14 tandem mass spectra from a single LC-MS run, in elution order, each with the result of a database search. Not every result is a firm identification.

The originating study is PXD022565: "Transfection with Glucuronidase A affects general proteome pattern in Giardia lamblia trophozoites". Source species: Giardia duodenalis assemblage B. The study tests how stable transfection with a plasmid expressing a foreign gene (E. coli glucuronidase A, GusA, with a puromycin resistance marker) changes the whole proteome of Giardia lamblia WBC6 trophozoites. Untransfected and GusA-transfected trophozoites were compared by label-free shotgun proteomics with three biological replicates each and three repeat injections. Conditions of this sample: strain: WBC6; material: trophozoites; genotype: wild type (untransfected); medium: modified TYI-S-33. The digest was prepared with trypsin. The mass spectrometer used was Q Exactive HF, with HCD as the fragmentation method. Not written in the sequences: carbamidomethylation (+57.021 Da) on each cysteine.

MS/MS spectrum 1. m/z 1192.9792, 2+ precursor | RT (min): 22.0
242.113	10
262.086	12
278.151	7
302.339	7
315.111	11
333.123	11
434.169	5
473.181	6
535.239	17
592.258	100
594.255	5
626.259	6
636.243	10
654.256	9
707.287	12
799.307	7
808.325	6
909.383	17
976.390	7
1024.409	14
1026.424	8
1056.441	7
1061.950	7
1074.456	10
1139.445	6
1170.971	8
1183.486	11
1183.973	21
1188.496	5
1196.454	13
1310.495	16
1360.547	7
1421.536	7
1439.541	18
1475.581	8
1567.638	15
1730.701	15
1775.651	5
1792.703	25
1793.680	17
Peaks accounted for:
278.151	y2
535.239	y4
592.258	y5
707.287	y6
808.325	y7
909.383	y8
1024.409	y9
1139.445	y10
1196.454	y11
1310.495	y12
1439.541	y13
1567.638	y14
1730.701	y15
1026.424	y18++
1061.950	y19++
262.086	b2
333.123	b3
434.169	b4
654.256	b6
1074.456	b9
1188.496	b10
1360.547	b12
1475.581	b13
1792.703	b16
1421.536	y13-H2O
315.111	b3-H2O
473.181	b5-H2O
636.243	b6-H2O
799.307	b7-H2O
1056.441	b9-H2O
1775.651	b16-NH3
626.259	a6
1183.486	p-H2O++
1183.973	p-NH3++
Peptide matches: {"TCATGYYKENGDDTTDGPCMK selected as M+1": 0.99}

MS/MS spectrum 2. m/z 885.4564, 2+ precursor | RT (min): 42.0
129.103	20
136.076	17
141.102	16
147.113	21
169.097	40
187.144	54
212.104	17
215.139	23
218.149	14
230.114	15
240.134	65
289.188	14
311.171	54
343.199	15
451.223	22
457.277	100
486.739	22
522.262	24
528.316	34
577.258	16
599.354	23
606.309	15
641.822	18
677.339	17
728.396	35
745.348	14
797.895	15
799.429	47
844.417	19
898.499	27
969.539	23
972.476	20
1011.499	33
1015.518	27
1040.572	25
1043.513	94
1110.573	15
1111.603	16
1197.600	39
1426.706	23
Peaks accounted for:
147.113	y1
1011.499	y9
1110.573	y10
1197.600	y11
1426.706	y13
215.139	b2
343.199	b3
129.103	y1-H2O
187.144	a2
Peptide matches: {"TIQTQSVDDLTSSFVK selected as M+1": 0.90}

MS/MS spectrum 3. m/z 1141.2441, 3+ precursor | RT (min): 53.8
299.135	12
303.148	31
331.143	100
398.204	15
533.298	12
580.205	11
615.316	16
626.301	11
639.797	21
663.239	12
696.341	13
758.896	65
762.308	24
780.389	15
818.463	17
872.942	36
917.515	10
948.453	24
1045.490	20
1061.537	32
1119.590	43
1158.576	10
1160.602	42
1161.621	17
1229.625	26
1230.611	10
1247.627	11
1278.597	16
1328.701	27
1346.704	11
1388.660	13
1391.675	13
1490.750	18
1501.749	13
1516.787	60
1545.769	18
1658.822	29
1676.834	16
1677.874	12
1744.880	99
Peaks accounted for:
533.298	y5
818.463	y8
1119.590	y11
1516.787	y15
758.896	y15++
1744.880	y17
872.942	y17++
331.143	b3
1278.597	b12
639.797	b12++
1391.675	b13
696.341	b13++
1490.750	b14
1676.834	b16
780.389	b15-H2O++
1658.822	b16-H2O
303.148	a3
299.135	int. PSN
398.204	int. PSNV
626.301	int. PMPSNV
Peptide matches: {"CGIPSNNVAEHVIVSVPMPSNVSDVTAIESLGK selected as M+1": 0.90}

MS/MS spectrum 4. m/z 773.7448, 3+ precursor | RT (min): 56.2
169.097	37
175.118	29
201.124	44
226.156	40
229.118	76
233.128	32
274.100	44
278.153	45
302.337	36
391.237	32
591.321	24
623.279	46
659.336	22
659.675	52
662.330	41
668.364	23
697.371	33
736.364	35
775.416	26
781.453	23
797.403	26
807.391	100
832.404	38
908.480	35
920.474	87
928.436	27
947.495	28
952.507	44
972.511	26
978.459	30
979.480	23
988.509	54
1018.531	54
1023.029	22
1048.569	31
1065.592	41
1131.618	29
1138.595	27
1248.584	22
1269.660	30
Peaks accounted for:
278.153	y2
391.237	y3
591.321	y5
807.391	y7
920.474	y8
1048.569	y9
988.509	y17++
659.336	y17+++
229.118	b2
781.453	b7
1138.595	b10
201.124	a2
668.364	int. PKDVLD
659.675	y17+++ iso1
Peptide matches: {"LDLPKDVLDEMKLSEAELMK selected as M+2": 0.99}

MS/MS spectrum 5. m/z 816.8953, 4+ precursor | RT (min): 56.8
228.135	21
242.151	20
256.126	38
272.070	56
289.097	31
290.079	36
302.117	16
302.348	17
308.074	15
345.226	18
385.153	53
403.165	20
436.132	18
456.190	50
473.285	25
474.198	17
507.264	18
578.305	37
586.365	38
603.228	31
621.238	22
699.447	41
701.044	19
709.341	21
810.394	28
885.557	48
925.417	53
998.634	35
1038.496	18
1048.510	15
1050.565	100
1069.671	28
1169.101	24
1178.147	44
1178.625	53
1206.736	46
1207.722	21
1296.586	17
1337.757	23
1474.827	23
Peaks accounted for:
345.226	y3
473.285	y4
586.365	y5
699.447	y6
885.557	y8
998.634	y9
1069.671	y10
1206.736	y11
1337.757	y12
1474.827	y13
1050.565	y18++
290.079	b2
403.165	b3
474.198	b4
621.238	b5
1169.101	y21-H2O++
272.070	b2-H2O
385.153	b3-H2O
456.190	b4-H2O
603.228	b5-H2O
242.151	int. LQ
289.097	int. CQ
308.074	int. M(+15.99)C
436.132	int. M(+15.99)CQ
Peptide matches: {"ECIAM(+15.99)CQPGTPWENVHMHALSVILQGLR selected as M+1": 0.95}

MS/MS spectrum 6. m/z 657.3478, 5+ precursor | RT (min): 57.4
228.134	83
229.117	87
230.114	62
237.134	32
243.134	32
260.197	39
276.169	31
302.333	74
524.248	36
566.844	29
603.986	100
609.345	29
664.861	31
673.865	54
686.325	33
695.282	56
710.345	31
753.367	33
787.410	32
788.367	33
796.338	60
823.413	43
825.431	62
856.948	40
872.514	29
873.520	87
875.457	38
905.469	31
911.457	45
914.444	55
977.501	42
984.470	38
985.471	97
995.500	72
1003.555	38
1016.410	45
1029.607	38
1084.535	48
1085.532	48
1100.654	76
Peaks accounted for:
260.197	y2
875.457	y7
1003.555	y8
609.345	y10++
673.865	y11++
230.114	b2
911.457	b17++
664.861	y11-H2O++
787.410	b15-H2O++
Peptide matches: {"TQVHDTSTGLLHSLTTEIETLKQENIMLK selected as M+2": 0.90}

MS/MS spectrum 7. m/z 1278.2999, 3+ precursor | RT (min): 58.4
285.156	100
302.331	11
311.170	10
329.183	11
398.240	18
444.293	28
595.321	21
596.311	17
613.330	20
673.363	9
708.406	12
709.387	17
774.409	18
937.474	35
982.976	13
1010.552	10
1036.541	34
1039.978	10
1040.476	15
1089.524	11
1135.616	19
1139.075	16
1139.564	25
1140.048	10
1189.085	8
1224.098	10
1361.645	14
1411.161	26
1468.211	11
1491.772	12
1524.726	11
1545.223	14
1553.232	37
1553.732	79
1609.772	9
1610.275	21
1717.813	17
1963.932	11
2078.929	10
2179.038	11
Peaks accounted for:
444.293	y4
673.363	y6
774.409	y7
937.474	y8
1036.541	y9
1135.616	y10
1491.772	y13
1963.932	y17
1039.978	y18++
1089.524	y19++
1139.075	y20++
1224.098	y22++
1361.645	y24++
1411.161	y25++
1553.732	y28++
1610.275	y29++
1717.813	y31++
285.156	b3
398.240	b4
613.330	b6
1545.223	y28-NH3++
595.321	b6-H2O
596.311	b6-NH3
708.406	b7-H2O
709.387	b7-NH3
311.170	int. LNT-H2O
329.183	int. LNT
1040.476	y18++ iso1
Peptide matches: {"NAVLNTIGN(+0.98)IVCDAVVVDNNEDNNKVVYTNDAVVR selected as M+1": 0.25, "NAVLNTIGNIVCDAVVVDNN(+0.98)EDNNKVVYTNDAVVR selected as M+1": 0.25, "NAVLNTIGNIVCDAVVVDN(+0.98)NEDNNKVVYTNDAVVR selected as M+1": 0.20, "NAVLNTIGNIVCDAVVVDNNEDNNKVVYTNDAVVR selected as M+2": 0.10}
Either deamidation, or the instrument picked a heavier isotope.

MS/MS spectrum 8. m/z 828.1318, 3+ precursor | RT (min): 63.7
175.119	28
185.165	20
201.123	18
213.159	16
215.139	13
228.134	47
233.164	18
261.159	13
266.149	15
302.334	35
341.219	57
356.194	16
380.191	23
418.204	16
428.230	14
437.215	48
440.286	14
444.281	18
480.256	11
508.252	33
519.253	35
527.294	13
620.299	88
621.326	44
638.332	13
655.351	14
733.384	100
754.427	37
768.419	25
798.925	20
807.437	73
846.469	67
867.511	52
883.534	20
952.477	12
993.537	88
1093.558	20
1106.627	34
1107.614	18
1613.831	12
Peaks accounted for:
175.119	y1
418.204	y3
519.253	y4
620.299	y5
733.384	y6
846.469	y7
993.537	y8
1106.627	y9
807.437	y15++
213.159	b2
341.219	b3
440.286	b4
754.427	b6
867.511	b7
798.925	y15-NH3++
185.165	a2
215.139	int. LT
228.134	int. VQ
233.164	int. LF-CO
261.159	int. LF
266.149	int. PPA
356.194	int. QVQ
380.191	int. PPAN
428.230	int. QWL
437.215	int. PPANG
508.252	int. PPANGA
Peptide matches: {"IVQVQWLPPANGALFLLTTNER selected as M+2": 0.99}

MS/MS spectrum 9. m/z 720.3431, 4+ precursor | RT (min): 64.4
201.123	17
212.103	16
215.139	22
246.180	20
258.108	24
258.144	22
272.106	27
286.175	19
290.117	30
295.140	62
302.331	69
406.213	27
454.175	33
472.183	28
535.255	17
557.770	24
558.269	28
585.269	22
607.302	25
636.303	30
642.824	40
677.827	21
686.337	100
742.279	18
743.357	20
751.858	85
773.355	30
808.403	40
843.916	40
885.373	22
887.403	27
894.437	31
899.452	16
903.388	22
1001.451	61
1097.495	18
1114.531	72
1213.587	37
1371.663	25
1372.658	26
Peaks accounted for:
246.180	y2
406.213	y3
535.255	y4
636.303	y5
773.355	y6
887.403	y7
1001.451	y8
1114.531	y9
557.770	y9++
1213.587	y10
607.302	y10++
642.824	y11++
1371.663	y12
686.337	y12++
751.858	y13++
808.403	y14++
843.916	y15++
894.437	y16++
258.108	b3
903.388	b9
1097.495	y9-NH3
677.827	y12-NH3++
472.183	b5-H2O
585.269	b6-H2O
885.373	b9-H2O
215.139	int. TL
258.144	int. SAV
272.106	int. GMT-H2O
286.175	int. TAL
290.117	int. GMT
558.269	y9++ iso1
1372.658	y12 iso1
Peptide matches: {"EAGMTLENGWTALMSAVLNNHTECVK selected as M+2": 0.98}

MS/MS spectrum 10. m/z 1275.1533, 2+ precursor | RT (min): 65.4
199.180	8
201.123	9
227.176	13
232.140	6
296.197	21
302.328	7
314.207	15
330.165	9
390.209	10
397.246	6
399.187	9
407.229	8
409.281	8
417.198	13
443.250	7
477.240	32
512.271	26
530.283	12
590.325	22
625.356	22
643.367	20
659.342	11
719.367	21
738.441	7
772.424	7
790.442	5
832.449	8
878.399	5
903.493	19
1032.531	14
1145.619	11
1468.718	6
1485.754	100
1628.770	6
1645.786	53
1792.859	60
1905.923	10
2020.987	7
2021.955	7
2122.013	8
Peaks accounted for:
232.140	y2
390.209	y4
477.240	y5
590.325	y6
719.367	y7
832.449	y8
903.493	y9
1032.531	y10
1145.619	y11
1485.754	y14
1792.859	y16
1905.923	y17
2122.013	y19
227.176	b2
314.207	b3
643.367	b6
1468.718	y14-NH3
296.197	b3-H2O
409.281	b4-H2O
625.356	b6-H2O
738.441	b7-H2O
1628.770	b14-NH3
199.180	a2
201.123	int. LS
330.165	int. ITD
417.198	int. SITD
443.250	int. ITDI
Peptide matches: {"ILSITDIFCPNELEALEISGTGR selected as M+1": 0.99}

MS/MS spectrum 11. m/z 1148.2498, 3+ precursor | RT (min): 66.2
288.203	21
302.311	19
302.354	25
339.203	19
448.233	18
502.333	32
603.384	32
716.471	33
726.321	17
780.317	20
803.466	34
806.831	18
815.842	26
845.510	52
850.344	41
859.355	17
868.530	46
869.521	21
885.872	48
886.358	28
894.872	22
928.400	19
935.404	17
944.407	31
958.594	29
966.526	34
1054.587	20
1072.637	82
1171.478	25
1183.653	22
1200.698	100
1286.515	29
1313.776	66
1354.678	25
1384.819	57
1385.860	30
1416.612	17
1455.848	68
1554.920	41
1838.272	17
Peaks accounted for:
288.203	y2
502.333	y4
603.384	y5
716.471	y6
845.510	y7
958.594	y8
1072.637	y9
1200.698	y10
1313.776	y11
1384.819	y12
1455.848	y13
1554.920	y14
780.317	b15++
815.842	b16++
859.355	b17++
894.872	b18++
944.407	b19++
806.831	b16-H2O++
850.344	b17-H2O++
885.872	b18-H2O++
886.358	b18-NH3++
935.404	b19-H2O++
Peptide matches: {"EADIDGPSKEDDATDASAVVAALQNIELTTLLR selected as M+1": 0.99}

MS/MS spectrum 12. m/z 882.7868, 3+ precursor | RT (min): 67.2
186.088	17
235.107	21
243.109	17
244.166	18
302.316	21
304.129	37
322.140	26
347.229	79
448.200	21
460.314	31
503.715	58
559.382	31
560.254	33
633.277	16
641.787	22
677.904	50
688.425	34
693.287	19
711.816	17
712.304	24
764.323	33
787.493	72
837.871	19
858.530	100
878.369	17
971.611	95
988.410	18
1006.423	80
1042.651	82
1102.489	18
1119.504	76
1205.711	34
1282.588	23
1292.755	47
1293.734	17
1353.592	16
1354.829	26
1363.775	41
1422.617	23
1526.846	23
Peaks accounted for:
347.229	y3
460.314	y4
559.382	y5
688.425	y6
787.493	y7
858.530	y8
971.611	y9
1042.651	y10
1205.711	y11
1292.755	y12
1363.775	y13
1526.846	y14
693.287	b6
764.323	b7
878.369	b8
1006.423	b9
503.715	b9++
1119.504	b10
560.254	b10++
1282.588	b11
641.787	b11++
1353.592	b12
837.871	b15++
988.410	b9-H2O
1102.489	b10-NH3
633.277	b11-NH3++
1422.617	b13-H2O
711.816	b13-H2O++
712.304	b13-NH3++
186.088	int. AN
235.107	int. YA
243.109	int. NQ
304.129	int. YAS-H2O
322.140	int. YAS
Peptide matches: {"EDHPDVANQLYASYAIAVEVLSLK selected as M+1": 0.99}

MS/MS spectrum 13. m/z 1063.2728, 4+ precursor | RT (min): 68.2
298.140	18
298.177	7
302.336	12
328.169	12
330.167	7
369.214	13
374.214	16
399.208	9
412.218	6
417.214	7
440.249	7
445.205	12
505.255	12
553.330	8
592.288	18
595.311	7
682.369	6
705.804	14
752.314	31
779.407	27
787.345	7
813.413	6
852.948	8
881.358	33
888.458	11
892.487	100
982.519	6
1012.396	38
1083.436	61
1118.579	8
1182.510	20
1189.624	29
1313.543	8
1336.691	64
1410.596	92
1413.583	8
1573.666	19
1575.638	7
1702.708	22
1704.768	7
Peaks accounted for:
374.214	y3
505.255	y4
592.288	y5
752.314	y6
881.358	y7
1012.396	y8
1083.436	y9
1182.510	y10
1313.543	y11
1410.596	y12
705.804	y12++
1573.666	y13
787.345	y13++
1702.708	y14
779.407	b8
892.487	b9
1118.579	b11
1189.624	b12
595.311	b12++
1336.691	b13
852.948	b17++
888.458	b18++
298.140	int. PEA
298.177	int. PSL
328.169	int. PMV
330.167	int. LES
369.214	int. PSLA
399.208	int. PMVA
440.249	int. PSLAA
445.205	int. PEAF
553.330	int. PSLAAL
Peptide matches: {"TVADALHAIPEAFPSLAALESQLTVEYPMVAMECSMQAR selected as M+2": 0.98}

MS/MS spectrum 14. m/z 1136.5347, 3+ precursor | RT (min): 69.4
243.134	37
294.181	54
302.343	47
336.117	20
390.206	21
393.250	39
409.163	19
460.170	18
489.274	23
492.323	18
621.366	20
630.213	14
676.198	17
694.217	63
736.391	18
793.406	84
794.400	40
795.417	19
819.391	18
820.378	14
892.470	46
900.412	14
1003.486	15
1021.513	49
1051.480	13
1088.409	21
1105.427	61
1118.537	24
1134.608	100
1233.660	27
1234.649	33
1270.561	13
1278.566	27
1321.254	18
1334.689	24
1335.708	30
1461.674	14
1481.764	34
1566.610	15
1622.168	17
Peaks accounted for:
294.181	y2
393.250	y3
492.323	y4
621.366	y5
736.391	y6
793.406	y7
892.470	y8
1021.513	y9
1134.608	y10
1233.660	y11
1481.764	y13
694.217	b6
1105.427	b10
676.198	b6-H2O
1088.409	b10-NH3
243.134	int. EI
460.170	int. NESE
Peptide matches: {"AM(+15.99)ECDAPNTVFVNESEIFTVIEVGDEVVFK selected as M+3": 0.50, "AM(+15.99)ECDAPNTVFVN(+0.98)ESEIFTVIEVGDEVVFK selected as M+2": 0.30, "AM(+15.99)ECDAPN(+0.98)TVFVNESEIFTVIEVGDEVVFK selected as M+2": 0.10}
Either deamidation, or the instrument picked a heavier isotope.